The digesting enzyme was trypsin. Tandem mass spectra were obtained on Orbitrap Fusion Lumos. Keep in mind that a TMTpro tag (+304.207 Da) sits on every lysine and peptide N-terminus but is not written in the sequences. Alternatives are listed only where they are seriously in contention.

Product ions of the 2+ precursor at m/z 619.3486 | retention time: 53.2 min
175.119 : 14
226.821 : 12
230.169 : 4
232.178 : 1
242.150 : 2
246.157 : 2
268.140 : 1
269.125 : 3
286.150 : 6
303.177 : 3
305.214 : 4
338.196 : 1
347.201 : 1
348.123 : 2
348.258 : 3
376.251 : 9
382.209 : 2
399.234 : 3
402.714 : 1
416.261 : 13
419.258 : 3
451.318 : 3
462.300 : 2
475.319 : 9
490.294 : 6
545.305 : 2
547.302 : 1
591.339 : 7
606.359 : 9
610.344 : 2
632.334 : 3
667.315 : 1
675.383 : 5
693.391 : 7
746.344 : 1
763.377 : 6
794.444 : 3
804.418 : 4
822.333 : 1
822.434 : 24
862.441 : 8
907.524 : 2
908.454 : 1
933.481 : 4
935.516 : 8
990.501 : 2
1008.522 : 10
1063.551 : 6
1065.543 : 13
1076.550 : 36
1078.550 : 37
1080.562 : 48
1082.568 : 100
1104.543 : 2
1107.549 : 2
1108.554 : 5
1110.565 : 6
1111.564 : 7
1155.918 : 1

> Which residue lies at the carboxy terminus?
R = arginine.

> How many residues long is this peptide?
Residues: 8.

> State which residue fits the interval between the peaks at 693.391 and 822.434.
The residue matching the gap of 129.043 is glutamate (E), residue mass 129.043.

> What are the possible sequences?
AVMSELQR (confidence 99%)

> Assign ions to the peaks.
175.119 → y1
286.150 → y2-NH3
303.177 → y2
305.214 → whole tag
348.123 → internal-MSE
348.258 → a1
376.251 → b1
399.234 → y3-NH3
416.261 → y3
475.319 → b2
545.305 → y4
606.359 → b3
610.344 → precursor-H2O++
632.334 → y5
675.383 → b4-H2O
693.391 → b4
746.344 → y6-NH3
763.377 → y6
804.418 → b5-H2O
822.434 → b5
862.441 → y7
907.524 → a6
935.516 → b6